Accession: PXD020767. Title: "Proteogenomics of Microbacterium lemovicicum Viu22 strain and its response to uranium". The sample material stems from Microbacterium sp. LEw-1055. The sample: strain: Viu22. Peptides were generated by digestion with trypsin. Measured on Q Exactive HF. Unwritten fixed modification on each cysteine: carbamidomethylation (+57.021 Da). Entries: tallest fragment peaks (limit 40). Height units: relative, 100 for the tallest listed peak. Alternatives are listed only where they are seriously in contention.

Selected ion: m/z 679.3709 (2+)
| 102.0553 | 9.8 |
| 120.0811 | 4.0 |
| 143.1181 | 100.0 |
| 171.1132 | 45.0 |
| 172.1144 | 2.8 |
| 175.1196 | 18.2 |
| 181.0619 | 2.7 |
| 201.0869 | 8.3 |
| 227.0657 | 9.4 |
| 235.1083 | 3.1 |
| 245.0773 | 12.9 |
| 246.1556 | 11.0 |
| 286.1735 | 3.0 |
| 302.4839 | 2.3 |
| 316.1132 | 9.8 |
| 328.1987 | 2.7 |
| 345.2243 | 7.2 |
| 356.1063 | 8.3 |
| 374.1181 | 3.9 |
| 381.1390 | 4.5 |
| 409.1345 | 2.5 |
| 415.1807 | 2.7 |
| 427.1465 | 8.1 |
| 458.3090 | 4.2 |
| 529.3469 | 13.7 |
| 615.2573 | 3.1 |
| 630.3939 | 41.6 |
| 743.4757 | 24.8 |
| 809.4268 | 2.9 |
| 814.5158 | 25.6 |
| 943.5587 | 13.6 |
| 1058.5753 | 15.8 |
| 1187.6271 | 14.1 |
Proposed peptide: AVEDEAITALVAR, secure, 99%
Backbone bonds with an ion: 11 of 12 | Measured neutral mass: 1356.727 Da | Stretches of unproven order: A1-V2
Assignments: y1 +R 175.1196; y2 +A 246.1556; y3 +V 345.2243; y4 +L 458.3090; y5 +A 529.3469; y6 +T 630.3939; y7 +I 743.4757; y8 +A 814.5158; y9 +E 943.5587; y10 +D 1058.5753; y11 +E 1187.6271; b2 +AV 171.1132; b4 +ED 415.1807; b6 +EA 615.2573; y3-NH3 328.1987; a2 143.1181; int(EA) 201.0869; int(ED-H2O) 227.0657; int(ED) 245.0773; int(DEA) 316.1132; int(EDE-H2O) 356.1063; int(EDE) 374.1181; immonium E 102.0553; b2 iso1 172.1144